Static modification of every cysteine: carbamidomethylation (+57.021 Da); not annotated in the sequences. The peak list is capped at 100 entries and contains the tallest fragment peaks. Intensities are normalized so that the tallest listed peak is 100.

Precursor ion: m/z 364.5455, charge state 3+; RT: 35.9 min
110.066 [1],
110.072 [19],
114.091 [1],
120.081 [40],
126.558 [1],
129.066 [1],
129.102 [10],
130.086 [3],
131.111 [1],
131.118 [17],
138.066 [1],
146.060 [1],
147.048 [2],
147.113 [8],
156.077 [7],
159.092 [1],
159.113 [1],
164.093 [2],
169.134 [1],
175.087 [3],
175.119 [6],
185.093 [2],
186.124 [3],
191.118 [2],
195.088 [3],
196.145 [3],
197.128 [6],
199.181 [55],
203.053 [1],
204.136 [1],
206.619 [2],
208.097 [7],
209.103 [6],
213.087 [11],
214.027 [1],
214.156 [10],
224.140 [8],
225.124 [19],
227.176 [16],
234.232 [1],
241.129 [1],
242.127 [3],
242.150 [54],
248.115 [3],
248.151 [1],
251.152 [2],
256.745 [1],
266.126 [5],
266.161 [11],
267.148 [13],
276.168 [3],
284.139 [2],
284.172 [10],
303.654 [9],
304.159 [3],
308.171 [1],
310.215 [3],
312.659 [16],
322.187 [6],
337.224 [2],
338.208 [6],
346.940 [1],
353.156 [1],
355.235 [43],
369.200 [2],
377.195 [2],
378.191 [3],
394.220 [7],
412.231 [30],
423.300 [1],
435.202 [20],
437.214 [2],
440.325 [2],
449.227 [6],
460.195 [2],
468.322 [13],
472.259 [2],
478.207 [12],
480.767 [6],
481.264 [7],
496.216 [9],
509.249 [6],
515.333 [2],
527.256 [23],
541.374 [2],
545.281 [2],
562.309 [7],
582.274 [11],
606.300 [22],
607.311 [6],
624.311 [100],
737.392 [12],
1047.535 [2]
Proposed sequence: IQLLPDGAHK (99%)
Calculated monoisotopic mass: 1090.6135 Da; Matched intensity: 72%; Bonds covered: 7 of 9; Protein match: Carbohydrate sulfotransferase 15 (CHST15, Q7LFX5); Position in protein: 9-18; Organism: Homo sapiens; Observed mass: 1090.615 Da; Residues whose order the peaks leave open: I1-Q2, G7-A8
Identified fragments: 624.311 (y6+); 199.181 (internal LL-CO); 242.150 (b2+); 355.235 (b3+); 412.231 (y4+); 527.256 (y5+); 606.300 (y6-H2O+); 110.072 (H immonium); 225.124 (b2-NH3+); 312.659 (y6++); 227.176 (internal LL); 267.148 (y2-NH3+); 468.322 (b4+); 478.207 (internal PDGAH); 737.392 (y7+); 213.087 (internal PD); 266.161 (y2-H2O+); 284.172 (y2+); 129.102 (y1-H2O+); 214.156 (a2+); 303.654 (y6-H2O++); 147.113 (y1+); 224.140 (b2-H2O+); 481.264 (y9-NH3++); 394.220 (y4-H2O+); 338.208 (b3-NH3+); 209.103 (internal AH); 480.767 (y9-H2O++); 509.249 (y5-H2O+); 266.126 (internal GAH); 130.086 (y1-NH3+); 440.325 (a4+); 337.224 (b3-H2O+); 185.093 (internal PD-CO); 206.619 (y4++); 369.200 (y7++); 129.066 (internal GA)

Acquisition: The sample material stems from Homo sapiens. Ions fragmented via HCD.